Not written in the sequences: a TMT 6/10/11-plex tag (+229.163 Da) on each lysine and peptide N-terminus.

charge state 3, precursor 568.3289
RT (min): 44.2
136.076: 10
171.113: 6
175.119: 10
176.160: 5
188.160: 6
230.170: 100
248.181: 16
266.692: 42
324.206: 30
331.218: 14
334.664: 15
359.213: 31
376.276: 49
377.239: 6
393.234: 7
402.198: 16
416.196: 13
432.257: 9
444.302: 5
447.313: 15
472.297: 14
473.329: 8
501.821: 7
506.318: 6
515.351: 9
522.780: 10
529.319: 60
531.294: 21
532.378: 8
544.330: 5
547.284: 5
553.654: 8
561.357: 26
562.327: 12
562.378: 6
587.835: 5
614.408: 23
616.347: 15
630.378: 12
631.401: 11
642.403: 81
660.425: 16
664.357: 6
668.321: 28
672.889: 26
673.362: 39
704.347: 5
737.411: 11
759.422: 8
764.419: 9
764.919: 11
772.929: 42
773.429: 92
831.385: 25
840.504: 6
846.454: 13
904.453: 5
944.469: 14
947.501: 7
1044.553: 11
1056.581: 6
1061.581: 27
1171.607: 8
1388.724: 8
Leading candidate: ELGLPTSEDRK
ID confidence: 99%
Mods: only the fixed ones
Molecular formula: C68[13C]8H129N17[15N]2O24
Calculated mass: 1701.9667 Da
Precursor mass error: -1.1 ppm
Matched intensity: 56%
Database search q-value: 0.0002
Protein match: Nuclear migration protein nudC (nudC, Q9VVA6)
Position in protein: 299-309
Organism: Drosophila melanogaster
Measured neutral mass: 1701.965 Da
Order not fixed by the main ion series: P5-T6, S7-E8
Labelled peaks:
y1 +K: 376.276
y2 +R: 532.378
y2 2+: 266.692
y3 2+ +D: 324.206
y7: 1061.581
y7 2+: 531.294
y8 2+ +L: 587.835
y9 2+ +G: 616.347
y10 2+ +L: 672.889
b1 +E: 359.213
b2 +L: 472.297
b3 +G: 529.319
b4 +L: 642.403
b6 +PT: 840.504
b8 +SE: 1056.581
b9 +D: 1171.607
b10 2+ +R: 664.357
y2-NH3: 515.351
y3-NH3: 630.378
y4-NH3: 759.422
y5-NH3: 846.454
y6-NH3: 947.501
y7-NH3: 1044.553
y7-NH3 2+: 522.780
a1: 331.218
a2: 444.302
a4: 614.408
p-H2O 3+: 562.327
internal LG: 171.113
cleaved tag: 230.170

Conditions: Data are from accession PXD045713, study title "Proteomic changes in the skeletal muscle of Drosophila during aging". Species: Drosophila melanogaster. The proteins were cleaved with trypsin. Acquired on Orbitrap Fusion with HCD.